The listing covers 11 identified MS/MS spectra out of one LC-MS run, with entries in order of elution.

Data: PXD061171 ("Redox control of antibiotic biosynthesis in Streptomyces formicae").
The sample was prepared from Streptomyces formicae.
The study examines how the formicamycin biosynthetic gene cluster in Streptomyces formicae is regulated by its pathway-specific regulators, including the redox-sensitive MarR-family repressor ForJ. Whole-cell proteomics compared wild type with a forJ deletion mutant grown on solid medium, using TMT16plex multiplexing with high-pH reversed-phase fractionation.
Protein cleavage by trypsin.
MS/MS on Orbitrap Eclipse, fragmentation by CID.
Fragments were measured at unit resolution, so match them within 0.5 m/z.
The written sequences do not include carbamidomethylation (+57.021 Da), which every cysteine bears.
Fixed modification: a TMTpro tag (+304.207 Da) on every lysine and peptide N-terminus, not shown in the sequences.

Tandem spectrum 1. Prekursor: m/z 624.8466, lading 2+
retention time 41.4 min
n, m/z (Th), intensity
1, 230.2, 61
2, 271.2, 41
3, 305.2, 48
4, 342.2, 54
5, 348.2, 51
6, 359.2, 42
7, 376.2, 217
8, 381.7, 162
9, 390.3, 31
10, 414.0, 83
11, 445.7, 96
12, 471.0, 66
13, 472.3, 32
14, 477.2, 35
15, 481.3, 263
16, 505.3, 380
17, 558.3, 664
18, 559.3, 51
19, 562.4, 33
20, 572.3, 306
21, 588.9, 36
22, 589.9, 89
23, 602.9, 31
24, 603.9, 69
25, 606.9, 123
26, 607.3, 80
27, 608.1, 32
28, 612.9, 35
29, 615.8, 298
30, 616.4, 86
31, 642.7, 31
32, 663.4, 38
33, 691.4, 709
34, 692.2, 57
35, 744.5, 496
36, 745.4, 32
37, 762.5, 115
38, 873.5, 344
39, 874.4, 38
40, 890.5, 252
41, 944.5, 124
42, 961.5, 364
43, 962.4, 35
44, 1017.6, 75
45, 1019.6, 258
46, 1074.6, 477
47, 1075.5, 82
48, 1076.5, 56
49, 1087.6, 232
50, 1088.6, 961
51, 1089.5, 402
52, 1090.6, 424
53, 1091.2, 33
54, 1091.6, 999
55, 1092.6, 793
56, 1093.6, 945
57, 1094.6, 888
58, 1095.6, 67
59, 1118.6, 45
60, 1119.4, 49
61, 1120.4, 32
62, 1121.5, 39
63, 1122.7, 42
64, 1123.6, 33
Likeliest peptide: AEGEAQAIR, probability 99%
PTMs: only the fixed ones
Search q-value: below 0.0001
Measured neutral mass: 1247.679 Da
Fragment annotation:
m/z 271.2: y2-NH3
m/z 342.2: y3-NH3
m/z 359.2: y3
m/z 376.2: b1
m/z 477.2: a2
m/z 505.3: b2
m/z 558.3: y5
m/z 559.3: y5 M+1
m/z 562.4: b3
m/z 615.8: prec-H2O++
m/z 663.4: a4
m/z 691.4: b4
m/z 692.2: b4 M+1
m/z 744.5: y7
m/z 745.4: y7 M+1
m/z 762.5: b5
m/z 873.5: y8
m/z 874.4: y8 M+1
m/z 890.5: b6
m/z 944.5: b7-NH3
m/z 961.5: b7
m/z 962.4: b7 M+1
m/z 1074.6: b8
m/z 1075.5: b8 M+1

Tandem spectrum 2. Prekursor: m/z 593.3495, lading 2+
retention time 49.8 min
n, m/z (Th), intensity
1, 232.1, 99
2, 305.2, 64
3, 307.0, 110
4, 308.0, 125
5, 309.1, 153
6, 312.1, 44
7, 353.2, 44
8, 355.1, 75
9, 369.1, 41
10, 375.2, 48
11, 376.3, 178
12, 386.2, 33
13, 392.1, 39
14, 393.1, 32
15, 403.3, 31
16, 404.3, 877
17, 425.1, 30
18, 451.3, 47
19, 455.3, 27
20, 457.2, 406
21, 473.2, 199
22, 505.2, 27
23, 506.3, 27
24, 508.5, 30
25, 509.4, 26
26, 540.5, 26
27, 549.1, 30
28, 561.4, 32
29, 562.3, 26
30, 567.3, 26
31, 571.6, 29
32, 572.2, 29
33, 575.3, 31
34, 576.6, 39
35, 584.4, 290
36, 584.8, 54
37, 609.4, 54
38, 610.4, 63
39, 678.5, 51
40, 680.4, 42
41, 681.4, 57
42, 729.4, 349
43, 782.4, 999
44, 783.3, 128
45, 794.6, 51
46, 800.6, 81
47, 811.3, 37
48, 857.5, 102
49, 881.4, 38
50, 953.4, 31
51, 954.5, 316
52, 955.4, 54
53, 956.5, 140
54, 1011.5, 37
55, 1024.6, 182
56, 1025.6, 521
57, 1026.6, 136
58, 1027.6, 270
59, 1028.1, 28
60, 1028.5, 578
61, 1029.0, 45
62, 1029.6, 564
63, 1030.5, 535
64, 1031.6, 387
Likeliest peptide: VPVEAGPGR, probability 99%
PTMs: only the fixed ones
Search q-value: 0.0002
Measured neutral mass: 1184.684 Da
Fragment annotation:
m/z 232.1: y2
m/z 312.1: y3-NH3
m/z 369.1: y4-NH3
m/z 376.3: a1
m/z 386.2: y4
m/z 404.3: b1
m/z 457.2: y5
m/z 473.2: a2
m/z 584.4: prec-H2O++
m/z 729.4: b4
m/z 782.4: y8
m/z 783.3: y8 M+1
m/z 800.6: b5
m/z 857.5: b6
m/z 954.5: b7
m/z 955.4: b7 M+1

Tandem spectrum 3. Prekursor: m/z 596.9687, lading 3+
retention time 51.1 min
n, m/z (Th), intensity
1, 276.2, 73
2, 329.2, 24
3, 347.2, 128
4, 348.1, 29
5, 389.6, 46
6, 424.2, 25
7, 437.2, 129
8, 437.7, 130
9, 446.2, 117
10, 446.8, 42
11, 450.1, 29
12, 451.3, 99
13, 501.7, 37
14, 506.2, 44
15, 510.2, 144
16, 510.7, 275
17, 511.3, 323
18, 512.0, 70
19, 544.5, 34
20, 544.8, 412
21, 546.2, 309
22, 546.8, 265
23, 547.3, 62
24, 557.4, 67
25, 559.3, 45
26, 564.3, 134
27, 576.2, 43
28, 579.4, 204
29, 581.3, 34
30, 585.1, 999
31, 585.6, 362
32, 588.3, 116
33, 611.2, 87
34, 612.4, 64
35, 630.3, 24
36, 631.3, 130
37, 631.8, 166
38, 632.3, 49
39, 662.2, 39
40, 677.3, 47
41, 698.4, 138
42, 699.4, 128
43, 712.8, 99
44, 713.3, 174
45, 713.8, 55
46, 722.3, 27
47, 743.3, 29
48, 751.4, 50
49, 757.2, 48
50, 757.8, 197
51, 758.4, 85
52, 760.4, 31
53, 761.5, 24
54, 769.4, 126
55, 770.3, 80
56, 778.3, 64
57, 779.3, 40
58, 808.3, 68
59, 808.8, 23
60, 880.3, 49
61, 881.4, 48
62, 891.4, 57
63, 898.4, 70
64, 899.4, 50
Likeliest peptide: NEETLEASTYATR, probability 90%
PTMs: only the fixed ones
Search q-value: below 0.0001
Measured neutral mass: 1787.884 Da
Fragment annotation:
m/z 276.2: y2
m/z 329.2: y3-H2O
m/z 347.2: y3
m/z 446.2: b5++
m/z 510.2: y4
m/z 510.7: b6++
m/z 546.2: b7++
m/z 611.2: y5
m/z 631.3: b9-H2O++
m/z 698.4: y6
m/z 712.8: b10-H2O++
m/z 751.4: y7-H2O
m/z 757.8: b11++
m/z 769.4: y7
m/z 770.3: y7 M+1
m/z 778.3: b4
m/z 779.3: b4 M+1
m/z 891.4: b5
m/z 898.4: y8
m/z 899.4: y8 M+1

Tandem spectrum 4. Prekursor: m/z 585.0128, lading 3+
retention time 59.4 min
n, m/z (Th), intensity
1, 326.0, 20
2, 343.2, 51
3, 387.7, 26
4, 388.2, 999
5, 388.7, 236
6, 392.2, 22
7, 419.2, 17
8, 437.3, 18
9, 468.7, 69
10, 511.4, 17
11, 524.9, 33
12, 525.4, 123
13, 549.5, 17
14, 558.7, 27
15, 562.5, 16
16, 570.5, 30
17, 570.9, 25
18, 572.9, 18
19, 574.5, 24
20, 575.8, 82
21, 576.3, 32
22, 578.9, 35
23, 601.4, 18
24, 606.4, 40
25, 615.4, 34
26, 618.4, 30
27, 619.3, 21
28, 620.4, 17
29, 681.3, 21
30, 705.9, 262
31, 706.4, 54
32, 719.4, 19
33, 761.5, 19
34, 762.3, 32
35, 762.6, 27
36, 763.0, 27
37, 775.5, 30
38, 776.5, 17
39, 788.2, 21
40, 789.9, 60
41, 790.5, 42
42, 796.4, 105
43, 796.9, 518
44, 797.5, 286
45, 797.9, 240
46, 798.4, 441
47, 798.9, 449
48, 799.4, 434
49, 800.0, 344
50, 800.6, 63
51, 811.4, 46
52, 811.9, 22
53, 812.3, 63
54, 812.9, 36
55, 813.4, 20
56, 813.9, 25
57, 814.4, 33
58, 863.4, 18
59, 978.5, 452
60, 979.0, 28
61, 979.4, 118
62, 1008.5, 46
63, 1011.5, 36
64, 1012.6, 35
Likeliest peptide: STLWADKPAR, probability 99%
PTMs: only the fixed ones
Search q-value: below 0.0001
Measured neutral mass: 1752.017 Da
Fragment annotation:
m/z 343.2: y3
m/z 388.2: y4++
m/z 392.2: b1
m/z 574.5: y7++
m/z 606.4: b3
m/z 705.9: b7++
m/z 775.5: y4
m/z 776.5: y4 M+1
m/z 789.9: b9++
m/z 978.5: b6

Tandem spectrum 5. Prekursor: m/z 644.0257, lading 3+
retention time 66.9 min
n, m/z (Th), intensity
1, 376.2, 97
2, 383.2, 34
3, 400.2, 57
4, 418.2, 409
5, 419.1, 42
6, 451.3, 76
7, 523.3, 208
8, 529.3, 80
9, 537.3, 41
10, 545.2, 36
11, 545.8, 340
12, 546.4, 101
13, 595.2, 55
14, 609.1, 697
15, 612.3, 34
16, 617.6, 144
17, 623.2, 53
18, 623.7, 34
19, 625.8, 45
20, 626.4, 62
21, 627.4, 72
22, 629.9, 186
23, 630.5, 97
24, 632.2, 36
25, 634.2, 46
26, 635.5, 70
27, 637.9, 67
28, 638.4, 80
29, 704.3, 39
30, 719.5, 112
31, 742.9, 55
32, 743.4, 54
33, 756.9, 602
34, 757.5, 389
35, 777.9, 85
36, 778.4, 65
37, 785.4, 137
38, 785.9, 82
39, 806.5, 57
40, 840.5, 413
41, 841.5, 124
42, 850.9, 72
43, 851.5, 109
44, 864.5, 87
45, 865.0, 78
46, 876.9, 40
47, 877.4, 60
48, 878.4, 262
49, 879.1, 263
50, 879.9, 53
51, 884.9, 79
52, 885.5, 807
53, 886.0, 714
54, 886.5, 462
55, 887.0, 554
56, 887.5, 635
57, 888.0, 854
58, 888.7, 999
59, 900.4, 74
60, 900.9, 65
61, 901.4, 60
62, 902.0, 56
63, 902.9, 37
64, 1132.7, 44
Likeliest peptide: AFPVSQRPVPEGWR, probability 99%
PTMs: only the fixed ones
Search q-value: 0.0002
Measured neutral mass: 1929.055 Da
Fragment annotation:
m/z 376.2: b1
m/z 400.2: y3-H2O
m/z 418.2: y3
m/z 419.1: y3 M+1
m/z 523.3: b2
m/z 529.3: y4-H2O
m/z 545.8: b7++
m/z 626.4: y5-H2O
m/z 627.4: y5-NH3
m/z 719.5: b4
m/z 743.4: y6
m/z 756.9: b11++
m/z 777.9: y13++
m/z 785.4: b12++
m/z 806.5: b5
m/z 840.5: y7
m/z 841.5: y7 M+1
m/z 878.4: b13++

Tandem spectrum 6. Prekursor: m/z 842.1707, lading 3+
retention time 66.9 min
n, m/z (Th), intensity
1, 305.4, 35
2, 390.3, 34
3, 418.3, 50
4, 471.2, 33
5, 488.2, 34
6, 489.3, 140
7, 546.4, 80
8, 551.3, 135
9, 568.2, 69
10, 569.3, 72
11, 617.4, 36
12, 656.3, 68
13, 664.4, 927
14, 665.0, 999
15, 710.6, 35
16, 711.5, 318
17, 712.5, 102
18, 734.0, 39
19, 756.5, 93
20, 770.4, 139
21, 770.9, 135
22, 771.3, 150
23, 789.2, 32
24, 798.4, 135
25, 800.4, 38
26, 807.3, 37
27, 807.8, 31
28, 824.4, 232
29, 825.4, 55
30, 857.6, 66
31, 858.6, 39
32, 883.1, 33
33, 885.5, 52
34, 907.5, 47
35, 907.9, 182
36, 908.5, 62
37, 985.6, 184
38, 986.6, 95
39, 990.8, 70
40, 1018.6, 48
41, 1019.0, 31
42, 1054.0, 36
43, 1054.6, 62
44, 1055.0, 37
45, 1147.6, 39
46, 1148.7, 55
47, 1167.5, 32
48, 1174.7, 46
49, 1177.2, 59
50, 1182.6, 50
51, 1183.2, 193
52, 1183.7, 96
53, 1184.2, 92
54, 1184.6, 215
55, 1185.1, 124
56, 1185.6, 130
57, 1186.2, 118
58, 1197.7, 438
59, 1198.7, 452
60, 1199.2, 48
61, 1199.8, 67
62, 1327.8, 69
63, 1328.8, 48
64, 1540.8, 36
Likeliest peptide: LAGPLTQPDPSKPYK, probability 99%
PTMs: only the fixed ones
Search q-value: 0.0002
Measured neutral mass: 2523.490 Da
Fragment annotation:
m/z 390.3: a1
m/z 418.3: b1
m/z 489.3: b2
m/z 546.4: b3
m/z 664.4: y6++
m/z 711.5: y3
m/z 712.5: y3 M+1
m/z 756.5: b5
m/z 770.4: y8++
m/z 857.6: b6
m/z 858.6: b6 M+1
m/z 907.9: b12++
m/z 985.6: b7
m/z 986.6: b7 M+1
m/z 1018.6: y13++
m/z 1197.7: b9
m/z 1327.8: y6
m/z 1328.8: y6 M+1

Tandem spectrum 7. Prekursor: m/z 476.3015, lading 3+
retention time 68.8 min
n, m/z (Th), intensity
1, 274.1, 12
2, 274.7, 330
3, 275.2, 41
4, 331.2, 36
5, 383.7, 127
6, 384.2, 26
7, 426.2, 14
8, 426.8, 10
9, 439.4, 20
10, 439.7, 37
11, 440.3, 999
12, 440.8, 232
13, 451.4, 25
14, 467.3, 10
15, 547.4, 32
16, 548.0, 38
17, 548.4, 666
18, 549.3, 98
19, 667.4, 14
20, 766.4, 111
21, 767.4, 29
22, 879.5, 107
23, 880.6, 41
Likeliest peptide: FSQVIPK, probability 99%
PTMs: only the fixed ones
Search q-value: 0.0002
Measured neutral mass: 1425.883 Da
Fragment annotation:
m/z 274.7: y2++
m/z 331.2: y3++
m/z 383.7: b4++
m/z 440.3: b5++
m/z 451.4: y1
m/z 548.4: y2
m/z 549.3: y2 M+1
m/z 667.4: b3
m/z 766.4: b4
m/z 767.4: b4 M+1
m/z 879.5: b5
m/z 880.6: b5 M+1

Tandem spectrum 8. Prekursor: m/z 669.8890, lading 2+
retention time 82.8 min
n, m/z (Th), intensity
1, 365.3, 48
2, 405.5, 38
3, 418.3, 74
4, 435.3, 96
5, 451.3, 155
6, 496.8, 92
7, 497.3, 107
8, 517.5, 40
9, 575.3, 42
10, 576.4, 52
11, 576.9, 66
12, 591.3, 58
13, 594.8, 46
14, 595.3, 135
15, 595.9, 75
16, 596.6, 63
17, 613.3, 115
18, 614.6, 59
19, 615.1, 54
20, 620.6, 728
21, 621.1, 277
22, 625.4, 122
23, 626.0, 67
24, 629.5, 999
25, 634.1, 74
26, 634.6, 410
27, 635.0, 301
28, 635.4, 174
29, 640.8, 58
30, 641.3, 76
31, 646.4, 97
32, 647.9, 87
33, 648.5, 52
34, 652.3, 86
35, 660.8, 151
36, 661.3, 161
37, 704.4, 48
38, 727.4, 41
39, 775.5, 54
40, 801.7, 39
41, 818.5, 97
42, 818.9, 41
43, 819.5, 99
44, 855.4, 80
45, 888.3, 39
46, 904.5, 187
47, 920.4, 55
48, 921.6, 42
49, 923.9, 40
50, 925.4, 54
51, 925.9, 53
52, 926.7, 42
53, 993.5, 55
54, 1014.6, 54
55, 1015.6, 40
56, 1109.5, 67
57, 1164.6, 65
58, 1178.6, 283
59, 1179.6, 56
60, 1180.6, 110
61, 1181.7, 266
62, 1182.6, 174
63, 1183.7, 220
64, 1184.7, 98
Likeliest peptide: NTALAEFLR, probability 90%
PTMs: only the fixed ones
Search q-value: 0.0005
Measured neutral mass: 1337.763 Da
Fragment annotation:
m/z 418.3: y3-NH3
m/z 435.3: y3
m/z 591.3: b3
m/z 635.4: y5
m/z 660.8: prec-H2O++
m/z 704.4: b4
m/z 775.5: b5
m/z 819.5: y7
m/z 904.5: b6
m/z 920.4: y8
m/z 1164.6: b8

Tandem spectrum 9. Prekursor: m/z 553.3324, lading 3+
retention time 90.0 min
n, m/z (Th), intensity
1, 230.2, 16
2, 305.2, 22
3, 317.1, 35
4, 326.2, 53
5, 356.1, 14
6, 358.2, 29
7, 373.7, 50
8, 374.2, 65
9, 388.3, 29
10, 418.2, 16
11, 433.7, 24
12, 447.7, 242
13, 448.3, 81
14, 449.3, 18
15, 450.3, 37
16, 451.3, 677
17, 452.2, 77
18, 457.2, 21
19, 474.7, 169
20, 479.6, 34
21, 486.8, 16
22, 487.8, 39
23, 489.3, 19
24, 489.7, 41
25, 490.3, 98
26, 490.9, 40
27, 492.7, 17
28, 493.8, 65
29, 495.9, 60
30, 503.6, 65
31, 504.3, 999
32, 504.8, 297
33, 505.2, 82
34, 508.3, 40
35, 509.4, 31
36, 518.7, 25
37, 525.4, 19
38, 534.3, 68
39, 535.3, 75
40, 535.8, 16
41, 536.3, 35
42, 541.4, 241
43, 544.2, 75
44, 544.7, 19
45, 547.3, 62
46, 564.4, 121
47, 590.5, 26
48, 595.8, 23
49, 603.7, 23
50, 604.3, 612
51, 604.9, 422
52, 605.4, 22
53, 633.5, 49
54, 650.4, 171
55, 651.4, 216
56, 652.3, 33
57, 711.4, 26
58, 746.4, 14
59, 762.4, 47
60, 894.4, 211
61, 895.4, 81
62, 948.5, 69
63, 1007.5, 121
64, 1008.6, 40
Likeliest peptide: DVMPFLVTK, probability 99%
PTMs: only the fixed ones
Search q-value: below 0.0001
Measured neutral mass: 1656.975 Da
Fragment annotation:
m/z 451.3: y1
m/z 452.2: y1 M+1
m/z 504.3: b6++
m/z 534.3: y2-H2O
m/z 535.3: y2-NH3
m/z 604.3: b8++
m/z 633.5: y3-H2O
m/z 650.4: b3
m/z 651.4: y3
m/z 652.3: y3 M+1
m/z 894.4: b5
m/z 895.4: b5 M+1
m/z 1007.5: b6

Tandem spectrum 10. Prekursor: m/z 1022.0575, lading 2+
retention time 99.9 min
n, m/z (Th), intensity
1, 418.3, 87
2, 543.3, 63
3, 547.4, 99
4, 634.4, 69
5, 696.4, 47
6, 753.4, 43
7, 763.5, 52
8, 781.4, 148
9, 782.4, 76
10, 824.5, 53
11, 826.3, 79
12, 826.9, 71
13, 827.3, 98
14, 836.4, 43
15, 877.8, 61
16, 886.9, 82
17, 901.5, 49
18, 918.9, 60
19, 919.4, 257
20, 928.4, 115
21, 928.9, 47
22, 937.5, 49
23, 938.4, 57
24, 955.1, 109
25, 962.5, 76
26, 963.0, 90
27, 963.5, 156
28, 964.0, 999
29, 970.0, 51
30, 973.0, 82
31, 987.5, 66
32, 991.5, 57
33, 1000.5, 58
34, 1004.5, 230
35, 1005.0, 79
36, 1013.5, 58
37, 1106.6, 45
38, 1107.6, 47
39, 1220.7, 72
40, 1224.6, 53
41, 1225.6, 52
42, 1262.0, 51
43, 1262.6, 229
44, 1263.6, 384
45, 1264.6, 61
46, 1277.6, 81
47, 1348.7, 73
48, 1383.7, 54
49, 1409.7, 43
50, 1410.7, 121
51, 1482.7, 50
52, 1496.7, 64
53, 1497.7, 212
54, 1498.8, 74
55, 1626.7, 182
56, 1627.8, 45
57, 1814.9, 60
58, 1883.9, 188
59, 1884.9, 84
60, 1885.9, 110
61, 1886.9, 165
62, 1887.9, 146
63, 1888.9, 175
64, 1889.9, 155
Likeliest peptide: LESFPEVLYVATGGTR, probability 90%
PTMs: only the fixed ones
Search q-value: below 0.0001
Measured neutral mass: 2042.100 Da
Fragment annotation:
m/z 418.3: b1
m/z 547.4: b2
m/z 634.4: b3
m/z 753.4: a4
m/z 763.5: b4-H2O
m/z 781.4: b4
m/z 782.4: b4 M+1
m/z 824.5: y8
m/z 919.4: y9-H2O
m/z 937.5: y9
m/z 1106.6: b7
m/z 1262.6: y12
m/z 1409.7: y13
m/z 1496.7: y14

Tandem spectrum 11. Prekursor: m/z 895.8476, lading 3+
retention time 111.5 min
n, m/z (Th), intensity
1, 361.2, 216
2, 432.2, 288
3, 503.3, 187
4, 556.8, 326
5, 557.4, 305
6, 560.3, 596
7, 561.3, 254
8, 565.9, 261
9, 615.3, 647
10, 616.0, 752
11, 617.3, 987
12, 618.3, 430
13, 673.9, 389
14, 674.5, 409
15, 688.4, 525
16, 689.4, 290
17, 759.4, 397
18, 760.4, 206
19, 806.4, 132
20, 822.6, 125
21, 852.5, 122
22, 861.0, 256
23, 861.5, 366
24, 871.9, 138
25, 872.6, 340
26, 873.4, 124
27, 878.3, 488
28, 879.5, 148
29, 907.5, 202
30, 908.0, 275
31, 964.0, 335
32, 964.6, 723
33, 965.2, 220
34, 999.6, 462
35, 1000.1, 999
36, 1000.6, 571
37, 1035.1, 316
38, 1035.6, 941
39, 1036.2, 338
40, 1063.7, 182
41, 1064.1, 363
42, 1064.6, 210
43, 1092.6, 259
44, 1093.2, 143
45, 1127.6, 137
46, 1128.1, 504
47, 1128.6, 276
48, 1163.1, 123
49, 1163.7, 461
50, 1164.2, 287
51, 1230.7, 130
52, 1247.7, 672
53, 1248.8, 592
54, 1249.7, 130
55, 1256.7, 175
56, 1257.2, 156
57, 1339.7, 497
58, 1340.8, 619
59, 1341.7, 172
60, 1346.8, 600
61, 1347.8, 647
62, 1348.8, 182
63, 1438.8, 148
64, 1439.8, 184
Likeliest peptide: TDLIQATTVVPSVLALAAGGAAWR, probability 90%
PTMs: only the fixed ones
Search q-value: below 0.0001
Measured neutral mass: 2684.521 Da
Fragment annotation:
m/z 361.2: y2
m/z 432.2: y3
m/z 503.3: y4
m/z 560.3: y5
m/z 561.3: y5 M+1
m/z 617.3: y6
m/z 618.3: y6 M+1
m/z 688.4: y7
m/z 689.4: y7 M+1
m/z 759.4: y8
m/z 760.4: y8 M+1
m/z 806.4: b13-H2O++
m/z 871.9: b14++
m/z 872.6: y9
m/z 873.4: y9 M+1
m/z 908.0: b15++
m/z 964.0: b16++
m/z 999.6: b17++
m/z 1035.1: b18++
m/z 1063.7: b19++
m/z 1092.6: b20++
m/z 1128.1: b21++
m/z 1163.1: b22++
m/z 1230.7: b9-NH3
m/z 1247.7: b9
m/z 1248.8: b9 M+1
m/z 1339.7: y14
m/z 1346.8: b10
m/z 1438.8: y15